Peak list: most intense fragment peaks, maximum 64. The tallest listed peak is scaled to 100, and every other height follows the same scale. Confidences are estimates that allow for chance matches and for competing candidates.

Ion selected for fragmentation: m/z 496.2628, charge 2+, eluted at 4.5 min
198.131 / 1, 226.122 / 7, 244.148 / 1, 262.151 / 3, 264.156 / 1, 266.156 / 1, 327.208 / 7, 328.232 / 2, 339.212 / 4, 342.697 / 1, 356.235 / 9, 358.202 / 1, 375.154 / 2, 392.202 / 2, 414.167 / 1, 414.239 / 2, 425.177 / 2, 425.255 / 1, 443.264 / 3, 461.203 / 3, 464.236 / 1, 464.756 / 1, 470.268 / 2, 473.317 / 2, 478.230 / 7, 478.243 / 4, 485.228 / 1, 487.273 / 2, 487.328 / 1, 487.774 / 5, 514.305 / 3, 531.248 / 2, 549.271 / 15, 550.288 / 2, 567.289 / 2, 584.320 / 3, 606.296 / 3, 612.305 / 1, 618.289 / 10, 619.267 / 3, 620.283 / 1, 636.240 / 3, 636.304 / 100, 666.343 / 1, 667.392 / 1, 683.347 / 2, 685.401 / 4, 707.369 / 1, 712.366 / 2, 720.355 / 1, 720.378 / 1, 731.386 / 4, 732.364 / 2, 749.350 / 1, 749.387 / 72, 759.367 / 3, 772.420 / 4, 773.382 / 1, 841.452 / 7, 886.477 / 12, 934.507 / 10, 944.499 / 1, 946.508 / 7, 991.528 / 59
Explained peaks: b2-NH3 (226.122), y2 (262.151), b3-NH3 (339.212), b3 (356.235), internal SASE (375.154), b4-H2O (425.255), b4 (443.264), y4-NH3 (461.203), y4 (478.230), b5 (514.305), y5 (549.271), y6-H2O (618.289), y6 (636.304), b7-H2O (712.366), y7-H2O (731.386), y7-NH3 (732.364), y7 (749.387), y8 (934.507), precursor (991.528)
Call: GK[+57.0215]ISASESR
Confidence: 65%
Other candidates: [+57.0215]-GKISASESR [25%]
Same sequence; the site is what is uncertain.
Source protein: ATP synthase subunit alpha, chloroplastic (atpA, P56757)
Protein positions: 120-128
Neutral mass: 990.511 Da

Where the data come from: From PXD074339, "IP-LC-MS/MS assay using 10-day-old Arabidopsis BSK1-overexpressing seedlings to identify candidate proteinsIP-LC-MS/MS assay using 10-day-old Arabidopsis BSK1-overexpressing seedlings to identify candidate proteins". This sample is of Arabidopsis thaliana origin. The sample: material: seedlings; time: 10 days; extract: anti-GFP immunoprecipitation. Protease: trypsin. Acquired on timsTOF Pro with CID.